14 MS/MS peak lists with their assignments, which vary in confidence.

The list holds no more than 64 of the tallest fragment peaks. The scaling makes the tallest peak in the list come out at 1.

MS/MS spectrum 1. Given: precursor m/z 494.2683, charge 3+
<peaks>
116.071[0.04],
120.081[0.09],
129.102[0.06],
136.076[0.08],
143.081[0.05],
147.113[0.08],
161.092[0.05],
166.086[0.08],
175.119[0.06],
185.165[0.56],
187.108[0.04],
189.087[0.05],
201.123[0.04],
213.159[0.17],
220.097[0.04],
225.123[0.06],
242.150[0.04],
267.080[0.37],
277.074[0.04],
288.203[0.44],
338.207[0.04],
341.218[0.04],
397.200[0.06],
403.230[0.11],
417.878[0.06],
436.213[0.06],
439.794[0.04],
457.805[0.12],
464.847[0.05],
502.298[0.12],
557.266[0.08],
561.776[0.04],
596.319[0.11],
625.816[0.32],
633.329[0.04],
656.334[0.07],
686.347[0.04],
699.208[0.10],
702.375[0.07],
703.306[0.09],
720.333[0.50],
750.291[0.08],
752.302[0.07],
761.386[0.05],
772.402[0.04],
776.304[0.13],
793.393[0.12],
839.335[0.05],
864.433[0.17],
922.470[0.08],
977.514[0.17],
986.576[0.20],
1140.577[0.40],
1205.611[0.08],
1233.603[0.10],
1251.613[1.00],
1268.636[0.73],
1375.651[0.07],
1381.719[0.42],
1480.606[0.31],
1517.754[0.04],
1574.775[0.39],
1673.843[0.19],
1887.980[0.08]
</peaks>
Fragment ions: 147.113 [y1], 557.266 [y5], 656.334 [y6], 793.393 [y7], 397.200 [y7^2], 864.433 [y8], 977.514 [y9], 1140.577 [y10], 1268.636 [y11], 1381.719 [y12], 213.159 [b2], 341.218 [b3], 129.102 [y1-H2O], 1251.613 [y11-NH3], 625.816 [y11-H2O^2], 185.165 [a2], 242.150 [internal IQ], 136.076 [immonium Y]
First choice: VIQYLAHVAS[+27.9949]SHK
How sure: weak
Next best: VIQYLAHVASS[+27.9949]HK (weak)

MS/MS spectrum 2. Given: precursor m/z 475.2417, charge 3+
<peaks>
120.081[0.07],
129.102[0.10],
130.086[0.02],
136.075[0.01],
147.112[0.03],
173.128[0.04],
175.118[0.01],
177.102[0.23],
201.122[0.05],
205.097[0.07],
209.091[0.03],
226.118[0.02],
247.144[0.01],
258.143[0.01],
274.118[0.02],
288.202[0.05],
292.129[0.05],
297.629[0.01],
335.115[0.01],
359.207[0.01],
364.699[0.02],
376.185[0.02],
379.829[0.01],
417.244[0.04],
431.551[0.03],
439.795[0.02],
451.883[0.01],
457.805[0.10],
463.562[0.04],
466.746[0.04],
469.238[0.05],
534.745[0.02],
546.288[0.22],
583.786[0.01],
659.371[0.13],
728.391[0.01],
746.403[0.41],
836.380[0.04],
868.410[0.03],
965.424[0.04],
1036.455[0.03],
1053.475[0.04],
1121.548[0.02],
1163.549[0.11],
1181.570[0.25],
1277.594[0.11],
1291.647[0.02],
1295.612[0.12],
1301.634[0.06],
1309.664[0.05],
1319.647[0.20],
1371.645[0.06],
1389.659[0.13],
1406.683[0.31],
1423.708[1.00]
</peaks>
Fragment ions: 147.112 [y1], 534.745 [y9^2], 1181.570 [y10], 1309.664 [y11], 297.629 [b5^2], 836.380 [b7], 965.424 [b8], 1036.455 [b9], 1277.594 [b11], 129.102 [y1-H2O], 130.086 [y1-NH3], 258.143 [y2-NH3], 1163.549 [y10-H2O], 1291.647 [y11-H2O], 226.118 [b2-NH3], 469.238 [precursor-H2O^3], 1423.708 [precursor]
First choice: NKLAELEEALQK with a calcium ion in place of two protons (+37.947 Da) (unlocalised)
How sure: strong

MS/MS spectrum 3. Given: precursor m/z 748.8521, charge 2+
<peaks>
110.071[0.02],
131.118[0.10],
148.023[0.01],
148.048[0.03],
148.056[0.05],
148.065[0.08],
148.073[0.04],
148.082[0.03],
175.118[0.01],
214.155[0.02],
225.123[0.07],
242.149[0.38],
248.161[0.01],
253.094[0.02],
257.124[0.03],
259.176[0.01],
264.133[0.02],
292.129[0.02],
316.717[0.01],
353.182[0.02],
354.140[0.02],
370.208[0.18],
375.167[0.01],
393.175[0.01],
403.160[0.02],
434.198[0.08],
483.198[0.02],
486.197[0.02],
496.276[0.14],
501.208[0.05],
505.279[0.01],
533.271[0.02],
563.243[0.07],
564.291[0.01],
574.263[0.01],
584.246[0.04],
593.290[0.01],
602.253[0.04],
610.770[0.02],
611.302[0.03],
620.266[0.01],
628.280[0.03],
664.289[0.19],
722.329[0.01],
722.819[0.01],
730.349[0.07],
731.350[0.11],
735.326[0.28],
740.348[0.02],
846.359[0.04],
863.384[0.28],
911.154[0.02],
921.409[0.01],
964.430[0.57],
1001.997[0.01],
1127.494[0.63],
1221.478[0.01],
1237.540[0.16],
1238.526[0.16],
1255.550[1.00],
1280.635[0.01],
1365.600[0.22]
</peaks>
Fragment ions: 175.118 [y1], 434.198 [y4], 563.243 [y5], 664.289 [y6], 735.326 [y7], 863.384 [y8], 964.430 [y9], 1127.494 [y10], 1255.550 [y11], 628.280 [y11^2], 242.149 [b2], 370.208 [b3], 533.271 [b4], 846.359 [y8-NH3], 1237.540 [y11-H2O], 1238.526 [y11-NH3], 1365.600 [y12-H2O], 225.123 [b2-NH3], 353.182 [b3-NH3], 214.155 [a2], 505.279 [a4], 257.124 [internal QQ], 264.133 [internal QY-CO], 292.129 [internal QY], 375.167 [internal QYT-H2O], 393.175 [internal QYT]
First choice: LQQYTQATES[+27.9949]SGR
How sure: weak
Next best: LQQYTQATESS[+27.9949]GR (weak)

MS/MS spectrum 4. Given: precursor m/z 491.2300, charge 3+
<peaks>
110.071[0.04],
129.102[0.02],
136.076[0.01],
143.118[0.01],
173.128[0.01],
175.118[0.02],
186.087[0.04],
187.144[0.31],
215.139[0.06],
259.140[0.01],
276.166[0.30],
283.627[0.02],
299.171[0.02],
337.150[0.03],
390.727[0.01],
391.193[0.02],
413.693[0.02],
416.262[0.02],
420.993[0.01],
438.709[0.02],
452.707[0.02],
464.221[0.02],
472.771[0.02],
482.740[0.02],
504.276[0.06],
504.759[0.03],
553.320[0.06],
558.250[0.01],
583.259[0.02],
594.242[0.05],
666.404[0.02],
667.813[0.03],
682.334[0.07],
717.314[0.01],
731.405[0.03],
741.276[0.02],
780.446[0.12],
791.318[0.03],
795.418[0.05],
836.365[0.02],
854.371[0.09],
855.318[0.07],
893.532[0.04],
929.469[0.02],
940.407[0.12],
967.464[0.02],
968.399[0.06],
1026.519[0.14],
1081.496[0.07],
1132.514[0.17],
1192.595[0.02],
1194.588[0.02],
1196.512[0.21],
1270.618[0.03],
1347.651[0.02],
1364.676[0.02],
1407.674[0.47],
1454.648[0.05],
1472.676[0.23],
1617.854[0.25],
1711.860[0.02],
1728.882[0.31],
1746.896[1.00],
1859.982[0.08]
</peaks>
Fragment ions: 175.118 [y1], 276.166 [y2], 391.193 [y3], 504.276 [y4], 731.405 [y6], 667.813 [y10^2], 594.242 [b4], 741.276 [b5], 855.318 [b6], 968.399 [b7], 1196.512 [b9], 259.140 [y2-NH3], 1270.618 [y10-CH4SO], 791.318 [b6-CH4SO], 1132.514 [b9-CH4SO], 940.407 [a7], 110.071 [immonium H]
First choice: HDFH[+57.0215]M[+15.9949]NILDTR
How sure: weak
Next best: HD[+57.0215]FHM[+15.9949]NILDTR (very weak); [+57.0215]-HDFHM[+15.9949]NILDTR (very weak); H[+57.0215]DFHM[+15.9949]NILDTR (very weak)

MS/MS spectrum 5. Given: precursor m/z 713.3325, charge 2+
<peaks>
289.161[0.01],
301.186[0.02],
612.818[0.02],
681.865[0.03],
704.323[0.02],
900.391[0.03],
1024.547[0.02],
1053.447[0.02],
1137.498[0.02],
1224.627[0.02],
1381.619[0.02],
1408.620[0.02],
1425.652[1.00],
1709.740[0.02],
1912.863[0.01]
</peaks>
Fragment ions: none made
First choice: unknown

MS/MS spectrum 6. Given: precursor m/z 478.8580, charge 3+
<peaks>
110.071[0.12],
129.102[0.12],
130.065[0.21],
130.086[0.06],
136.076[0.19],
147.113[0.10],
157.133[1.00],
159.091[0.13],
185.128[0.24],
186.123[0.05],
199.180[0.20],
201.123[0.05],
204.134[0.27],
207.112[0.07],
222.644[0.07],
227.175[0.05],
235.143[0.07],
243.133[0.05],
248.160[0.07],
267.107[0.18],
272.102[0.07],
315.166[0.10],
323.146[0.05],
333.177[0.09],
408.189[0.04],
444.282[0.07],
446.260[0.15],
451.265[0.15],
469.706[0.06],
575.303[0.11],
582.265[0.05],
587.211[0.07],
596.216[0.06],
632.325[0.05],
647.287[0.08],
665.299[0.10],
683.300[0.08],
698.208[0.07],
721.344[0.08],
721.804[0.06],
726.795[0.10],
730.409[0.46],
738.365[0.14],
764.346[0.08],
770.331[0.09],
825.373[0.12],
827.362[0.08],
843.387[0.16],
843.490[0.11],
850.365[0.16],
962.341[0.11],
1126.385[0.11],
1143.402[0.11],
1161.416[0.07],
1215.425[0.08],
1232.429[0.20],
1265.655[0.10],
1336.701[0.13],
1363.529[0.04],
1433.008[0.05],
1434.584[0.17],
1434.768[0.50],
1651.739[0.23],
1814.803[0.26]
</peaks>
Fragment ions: 147.113 [y1], 204.134 [y2], 333.177 [y3], 446.260 [y4], 575.303 [y5], 738.365 [y6], 1363.529 [y11], 185.128 [b2], 129.102 [y1-H2O], 130.086 [y1-NH3], 186.123 [y2-H2O], 315.166 [y3-H2O], 721.344 [y6-NH3], 1232.429 [y10-H2O], 157.133 [a2], 136.076 [immonium Y]
First choice: ALEESNYELEGK + an iron(III) ion in place of three protons (+52.911 Da) (site open)
How sure: strong

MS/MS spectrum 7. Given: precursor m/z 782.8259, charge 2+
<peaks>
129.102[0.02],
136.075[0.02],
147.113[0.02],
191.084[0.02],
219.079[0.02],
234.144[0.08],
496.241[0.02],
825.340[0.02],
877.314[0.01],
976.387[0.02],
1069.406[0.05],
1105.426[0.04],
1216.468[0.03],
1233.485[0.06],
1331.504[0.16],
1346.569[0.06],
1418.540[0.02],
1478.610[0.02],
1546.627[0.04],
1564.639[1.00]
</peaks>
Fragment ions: 147.113 [y1], 234.144 [y2], 496.241 [y4], 877.314 [y7], 976.387 [y8], 1105.426 [y9], 1233.485 [y10], 1346.569 [y11], 219.079 [b2], 1069.406 [b9], 1216.468 [b10], 1331.504 [b11], 1418.540 [b12], 129.102 [y1-H2O], 191.084 [a2], 1564.639 [precursor]
First choice: SMIQEVDEDFDSK and a sodium ion in place of a proton (+21.982 Da), position not fixed by the fragments
How sure: strong

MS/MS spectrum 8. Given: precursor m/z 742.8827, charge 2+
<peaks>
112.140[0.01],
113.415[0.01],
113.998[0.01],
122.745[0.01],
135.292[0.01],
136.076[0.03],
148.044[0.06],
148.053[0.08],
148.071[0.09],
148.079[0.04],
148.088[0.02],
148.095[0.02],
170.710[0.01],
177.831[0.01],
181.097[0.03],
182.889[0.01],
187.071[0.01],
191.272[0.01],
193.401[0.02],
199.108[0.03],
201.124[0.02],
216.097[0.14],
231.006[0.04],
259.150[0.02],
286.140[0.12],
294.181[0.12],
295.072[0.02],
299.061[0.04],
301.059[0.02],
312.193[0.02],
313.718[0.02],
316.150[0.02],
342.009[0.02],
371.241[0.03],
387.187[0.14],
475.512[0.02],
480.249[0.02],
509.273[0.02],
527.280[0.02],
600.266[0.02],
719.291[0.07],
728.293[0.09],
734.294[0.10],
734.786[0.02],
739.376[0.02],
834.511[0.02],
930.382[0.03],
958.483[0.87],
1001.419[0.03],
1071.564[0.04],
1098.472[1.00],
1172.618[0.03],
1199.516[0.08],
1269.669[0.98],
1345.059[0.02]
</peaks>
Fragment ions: 958.483 [y8], 1071.564 [y9], 1172.618 [y10], 1269.669 [y11], 216.097 [b2], 527.280 [b5], 509.273 [b5-H2O], 181.097 [internal PT-H2O], 199.108 [internal PT], 294.181 [internal PTL-H2O], 312.193 [internal PTL]
First choice: SQPTLPIS[+27.9949]TIDER
How sure: very weak
Next best: SQPTLPIST[+27.9949]IDER (very weak)

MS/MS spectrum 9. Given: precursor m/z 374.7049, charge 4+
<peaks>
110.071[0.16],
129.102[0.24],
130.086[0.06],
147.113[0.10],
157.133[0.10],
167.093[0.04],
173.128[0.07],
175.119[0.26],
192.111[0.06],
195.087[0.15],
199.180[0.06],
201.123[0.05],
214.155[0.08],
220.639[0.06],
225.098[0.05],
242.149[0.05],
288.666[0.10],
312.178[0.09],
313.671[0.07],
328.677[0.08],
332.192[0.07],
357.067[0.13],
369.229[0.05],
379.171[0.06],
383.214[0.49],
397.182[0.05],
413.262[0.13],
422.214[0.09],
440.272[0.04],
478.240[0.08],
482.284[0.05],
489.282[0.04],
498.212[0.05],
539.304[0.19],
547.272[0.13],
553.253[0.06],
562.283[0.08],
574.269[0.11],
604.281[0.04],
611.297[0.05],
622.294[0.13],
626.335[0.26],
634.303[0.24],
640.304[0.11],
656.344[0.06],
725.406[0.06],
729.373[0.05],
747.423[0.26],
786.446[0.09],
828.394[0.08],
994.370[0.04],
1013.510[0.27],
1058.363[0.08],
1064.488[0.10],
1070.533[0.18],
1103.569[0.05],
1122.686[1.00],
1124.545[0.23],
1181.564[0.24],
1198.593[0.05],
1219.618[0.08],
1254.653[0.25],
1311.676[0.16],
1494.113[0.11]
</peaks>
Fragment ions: 175.119 [y1], 440.272 [y3], 220.639 [y3^2], 656.344 [y5], 328.677 [y5^2], 828.394 [y7], 1013.510 [y9], 1254.653 [y11], 242.149 [b2], 1124.545 [y10-NH3], 562.283 [y10-H2O^2], 214.155 [a2], 110.071 [immonium H]
First choice: [+57.0215]-ALLQGKGDSEHKR
How sure: weak
Next best: ALLQGKGDSE[+57.0215]HKR (very weak)

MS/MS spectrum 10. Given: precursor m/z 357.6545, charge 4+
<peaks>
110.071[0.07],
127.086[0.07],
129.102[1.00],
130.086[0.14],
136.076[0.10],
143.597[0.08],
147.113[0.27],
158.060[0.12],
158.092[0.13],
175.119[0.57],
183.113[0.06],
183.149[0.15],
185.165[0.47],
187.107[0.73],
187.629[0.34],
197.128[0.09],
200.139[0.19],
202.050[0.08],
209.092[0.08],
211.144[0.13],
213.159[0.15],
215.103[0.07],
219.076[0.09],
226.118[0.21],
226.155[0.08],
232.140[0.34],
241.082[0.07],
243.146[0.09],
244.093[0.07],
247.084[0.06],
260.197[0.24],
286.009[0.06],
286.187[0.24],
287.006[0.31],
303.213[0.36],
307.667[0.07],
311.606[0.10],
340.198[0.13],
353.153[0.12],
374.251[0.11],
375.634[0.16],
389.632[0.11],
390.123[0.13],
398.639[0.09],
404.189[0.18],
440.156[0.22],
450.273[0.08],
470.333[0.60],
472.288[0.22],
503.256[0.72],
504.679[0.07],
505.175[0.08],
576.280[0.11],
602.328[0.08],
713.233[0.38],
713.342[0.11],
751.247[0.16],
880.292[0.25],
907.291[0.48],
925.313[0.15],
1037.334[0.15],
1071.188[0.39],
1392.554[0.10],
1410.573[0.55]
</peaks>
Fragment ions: 175.119 [y1], 303.213 [y2], 374.251 [y3], 187.629 [y3^2], 925.313 [b7], 158.092 [y1-NH3], 286.187 [y2-NH3], 143.597 [y2-NH3^2], 243.146 [y4-H2O^2], 307.667 [y5-H2O^2], 241.082 [b2-NH3], 907.291 [b7-H2O], 1037.334 [b8-NH3], 353.153 [precursor-H2O^4]
First choice: EQLEEEEEAKR with a calcium ion in place of two protons (+37.947 Da) (unlocalised)
How sure: weak

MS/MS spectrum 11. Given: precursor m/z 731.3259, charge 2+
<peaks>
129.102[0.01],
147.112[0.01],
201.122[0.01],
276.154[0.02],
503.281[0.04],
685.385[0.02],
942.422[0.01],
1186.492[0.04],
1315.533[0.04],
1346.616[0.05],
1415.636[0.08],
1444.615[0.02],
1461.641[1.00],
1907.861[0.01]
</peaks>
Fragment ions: 147.112 [y1], 276.154 [y2], 1346.616 [y11], 942.422 [b8], 1186.492 [b10], 1315.533 [b11], 129.102 [y1-H2O], 201.122 [a2], 1461.641 [precursor]
First choice: DLQGRDEQS[+27.9949]EEK
How sure: weak

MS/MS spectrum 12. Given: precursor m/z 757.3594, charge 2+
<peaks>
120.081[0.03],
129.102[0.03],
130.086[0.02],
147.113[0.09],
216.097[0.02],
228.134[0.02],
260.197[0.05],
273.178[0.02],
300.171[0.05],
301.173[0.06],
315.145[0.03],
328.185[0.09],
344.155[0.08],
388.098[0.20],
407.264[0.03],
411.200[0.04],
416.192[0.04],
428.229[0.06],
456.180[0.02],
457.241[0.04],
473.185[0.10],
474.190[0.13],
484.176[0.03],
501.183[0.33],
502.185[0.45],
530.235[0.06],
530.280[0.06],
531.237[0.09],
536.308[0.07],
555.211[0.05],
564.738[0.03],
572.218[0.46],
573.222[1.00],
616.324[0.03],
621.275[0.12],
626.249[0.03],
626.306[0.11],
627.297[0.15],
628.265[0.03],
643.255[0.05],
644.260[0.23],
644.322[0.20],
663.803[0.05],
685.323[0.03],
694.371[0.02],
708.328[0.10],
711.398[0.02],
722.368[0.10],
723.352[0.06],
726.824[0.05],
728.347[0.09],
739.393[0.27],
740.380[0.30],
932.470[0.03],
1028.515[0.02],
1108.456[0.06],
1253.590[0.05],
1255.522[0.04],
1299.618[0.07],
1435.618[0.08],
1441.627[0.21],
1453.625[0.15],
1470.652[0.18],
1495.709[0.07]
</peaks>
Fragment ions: 147.113 [y1], 260.197 [y2], 407.264 [y3], 536.308 [y4], 1299.618 [y10], 328.185 [b3], 129.102 [y1-H2O], 130.086 [y1-NH3], 120.081 [immonium F]
First choice: VDLLNQEIEFLK with an iron(III) ion in place of three protons (+52.911 Da); the site is not settled
How sure: weak

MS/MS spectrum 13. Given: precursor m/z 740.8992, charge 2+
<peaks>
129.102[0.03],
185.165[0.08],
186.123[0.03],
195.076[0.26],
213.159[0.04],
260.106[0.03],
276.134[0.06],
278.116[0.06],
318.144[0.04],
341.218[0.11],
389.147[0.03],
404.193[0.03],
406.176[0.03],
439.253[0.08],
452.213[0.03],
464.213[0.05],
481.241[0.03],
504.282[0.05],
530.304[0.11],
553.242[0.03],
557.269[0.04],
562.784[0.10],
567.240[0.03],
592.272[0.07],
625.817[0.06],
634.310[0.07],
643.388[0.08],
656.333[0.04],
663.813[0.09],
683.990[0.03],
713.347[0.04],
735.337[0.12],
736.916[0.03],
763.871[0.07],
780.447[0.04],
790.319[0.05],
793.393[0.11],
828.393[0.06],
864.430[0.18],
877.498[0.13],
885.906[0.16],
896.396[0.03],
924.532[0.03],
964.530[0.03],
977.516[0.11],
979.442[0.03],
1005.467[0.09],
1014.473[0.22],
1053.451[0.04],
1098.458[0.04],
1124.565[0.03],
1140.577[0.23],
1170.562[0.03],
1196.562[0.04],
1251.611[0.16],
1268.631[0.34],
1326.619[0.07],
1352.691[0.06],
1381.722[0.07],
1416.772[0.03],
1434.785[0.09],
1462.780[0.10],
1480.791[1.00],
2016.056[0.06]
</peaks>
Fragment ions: 557.269 [y5], 656.333 [y6], 793.393 [y7], 864.430 [y8], 977.516 [y9], 1140.577 [y10], 1268.631 [y11], 1381.722 [y12], 213.159 [b2], 341.218 [b3], 504.282 [b4], 924.532 [b8], 129.102 [y1-H2O], 1251.611 [y11-NH3], 625.817 [y11-H2O^2], 185.165 [a2], 1480.791 [precursor]
First choice: VIQYLAHVAS[+27.9949]SHK
How sure: weak
Next best: VIQYLAHVASS[+27.9949]HK (weak)

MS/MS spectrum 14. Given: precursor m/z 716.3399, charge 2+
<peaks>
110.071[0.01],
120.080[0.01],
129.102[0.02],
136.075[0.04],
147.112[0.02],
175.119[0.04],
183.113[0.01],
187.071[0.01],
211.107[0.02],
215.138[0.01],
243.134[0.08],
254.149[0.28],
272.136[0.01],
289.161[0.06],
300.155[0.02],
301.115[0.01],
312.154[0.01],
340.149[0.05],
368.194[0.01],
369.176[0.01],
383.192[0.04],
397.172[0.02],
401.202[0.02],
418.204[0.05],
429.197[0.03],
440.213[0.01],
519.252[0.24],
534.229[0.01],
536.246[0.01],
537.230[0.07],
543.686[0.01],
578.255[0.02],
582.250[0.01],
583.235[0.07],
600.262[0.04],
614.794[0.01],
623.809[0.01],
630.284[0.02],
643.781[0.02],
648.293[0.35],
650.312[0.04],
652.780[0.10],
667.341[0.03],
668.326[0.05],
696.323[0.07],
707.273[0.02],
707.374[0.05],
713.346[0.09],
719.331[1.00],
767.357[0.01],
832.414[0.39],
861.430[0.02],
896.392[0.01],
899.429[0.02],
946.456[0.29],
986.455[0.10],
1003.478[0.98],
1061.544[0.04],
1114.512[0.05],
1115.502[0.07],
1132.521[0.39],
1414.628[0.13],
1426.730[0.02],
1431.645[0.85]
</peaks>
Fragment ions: 175.119 [y1], 289.161 [y2], 418.204 [y3], 519.252 [y4], 648.293 [y5], 719.331 [y6], 832.414 [y7], 946.456 [y8], 1003.478 [y9], 1132.521 [y10], 187.071 [b2], 300.155 [b3], 429.197 [b4], 600.262 [b6], 713.346 [b7], 272.136 [y2-NH3], 630.284 [y5-H2O], 986.455 [y9-NH3], 1114.512 [y10-H2O], 1115.502 [y10-NH3], 614.794 [y11-NH3^2], 582.250 [b6-H2O], 583.235 [b6-NH3], 696.323 [b7-NH3], 767.357 [b8-NH3], 896.392 [b9-NH3], 401.202 [a4], 215.138 [internal LE-CO], 243.134 [internal LE], 301.115 [internal EGN]
First choice: AS[+27.9949]LEGNLAETENR
How sure: strong
Mass error: +1.0 ppm; Residues whose order the peaks leave open: A1-S2

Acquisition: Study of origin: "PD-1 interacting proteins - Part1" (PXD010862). This sample is of Mus musculus origin. Peptides were generated by digestion with trypsin. For these measurements the instrument was Orbitrap Fusion Lumos. The software merged each recognised isotope cluster into one peak at charge 1.